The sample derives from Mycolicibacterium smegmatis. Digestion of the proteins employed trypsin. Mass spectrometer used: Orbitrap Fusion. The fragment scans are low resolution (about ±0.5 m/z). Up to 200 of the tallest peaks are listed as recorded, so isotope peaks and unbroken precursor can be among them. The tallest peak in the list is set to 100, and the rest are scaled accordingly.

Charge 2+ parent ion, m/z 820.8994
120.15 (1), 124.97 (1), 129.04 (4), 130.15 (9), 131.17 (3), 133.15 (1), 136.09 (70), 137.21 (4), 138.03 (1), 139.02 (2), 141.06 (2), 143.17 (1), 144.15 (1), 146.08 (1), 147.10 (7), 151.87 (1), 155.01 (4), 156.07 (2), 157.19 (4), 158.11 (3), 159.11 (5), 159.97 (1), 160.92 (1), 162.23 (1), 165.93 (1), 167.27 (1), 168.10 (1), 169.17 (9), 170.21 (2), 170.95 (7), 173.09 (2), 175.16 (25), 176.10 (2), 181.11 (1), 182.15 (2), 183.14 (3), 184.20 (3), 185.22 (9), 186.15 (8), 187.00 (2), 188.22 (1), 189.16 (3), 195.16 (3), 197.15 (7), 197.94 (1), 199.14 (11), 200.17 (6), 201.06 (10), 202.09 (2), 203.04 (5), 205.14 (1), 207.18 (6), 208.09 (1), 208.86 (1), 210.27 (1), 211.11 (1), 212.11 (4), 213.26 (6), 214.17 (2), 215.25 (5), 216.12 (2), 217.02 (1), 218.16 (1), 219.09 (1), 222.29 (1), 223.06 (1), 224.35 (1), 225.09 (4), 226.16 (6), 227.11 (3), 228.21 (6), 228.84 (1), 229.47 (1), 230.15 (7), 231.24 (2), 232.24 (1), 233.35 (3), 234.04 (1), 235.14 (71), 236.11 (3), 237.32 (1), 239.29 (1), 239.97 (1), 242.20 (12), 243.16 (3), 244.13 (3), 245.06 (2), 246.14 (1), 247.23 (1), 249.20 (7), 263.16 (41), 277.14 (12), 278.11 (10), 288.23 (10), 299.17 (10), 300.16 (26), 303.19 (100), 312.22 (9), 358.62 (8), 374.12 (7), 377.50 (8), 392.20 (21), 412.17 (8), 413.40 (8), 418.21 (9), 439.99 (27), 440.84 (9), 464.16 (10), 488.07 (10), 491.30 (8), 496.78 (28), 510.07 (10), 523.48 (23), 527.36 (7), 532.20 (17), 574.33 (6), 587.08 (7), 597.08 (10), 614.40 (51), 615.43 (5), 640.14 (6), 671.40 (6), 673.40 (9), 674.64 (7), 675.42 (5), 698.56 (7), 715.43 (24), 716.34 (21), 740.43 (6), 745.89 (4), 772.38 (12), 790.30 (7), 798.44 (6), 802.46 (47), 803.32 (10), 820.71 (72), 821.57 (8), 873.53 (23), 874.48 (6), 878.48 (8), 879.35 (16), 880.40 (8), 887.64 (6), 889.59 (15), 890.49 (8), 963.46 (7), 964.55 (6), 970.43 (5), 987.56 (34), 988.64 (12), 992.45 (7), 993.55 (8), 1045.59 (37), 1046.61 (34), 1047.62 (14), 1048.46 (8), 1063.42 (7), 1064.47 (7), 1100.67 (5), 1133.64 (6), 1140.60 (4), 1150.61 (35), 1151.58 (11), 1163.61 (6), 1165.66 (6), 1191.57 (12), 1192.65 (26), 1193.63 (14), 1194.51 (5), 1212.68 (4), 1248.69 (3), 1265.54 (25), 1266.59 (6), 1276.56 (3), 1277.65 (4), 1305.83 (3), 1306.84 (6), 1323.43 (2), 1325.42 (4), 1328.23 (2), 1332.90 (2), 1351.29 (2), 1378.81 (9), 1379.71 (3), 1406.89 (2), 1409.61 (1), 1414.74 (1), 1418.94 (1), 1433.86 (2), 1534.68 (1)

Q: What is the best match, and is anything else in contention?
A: VYLDYNASTPVDQR
Confidence: almost certain, 99%
Not ruled out: none in contention

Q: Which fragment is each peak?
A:
* 175.16 = y1
* 303.19 = y2
* 418.21 = y3
* 614.40 = y5
* 715.43 = y6
* 802.46 = y7
* 873.53 = y8
* 987.56 = y9
* 1150.61 = y10
* 1265.54 = y11
* 1378.81 = y12
* 263.16 = b2
* 491.30 = b4
* 157.19 = y1-18
* 1133.64 = y10-17
* 1248.69 = y11-17
* 235.14 = a2
* 740.43 = a6
* 136.09 = imm Y
* 615.43 = y5 M+1
* 803.32 = y7 M+1
* 874.48 = y8 M+1
* 988.64 = y9 M+1
* 1151.58 = y10 M+1
* 1266.59 = y11 M+1
* 1379.71 = y12 M+1

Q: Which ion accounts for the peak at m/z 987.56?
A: The ion at m/z 987.56 is y9, corresponding to the last 9 residues (NASTPVDQR), charge 1+.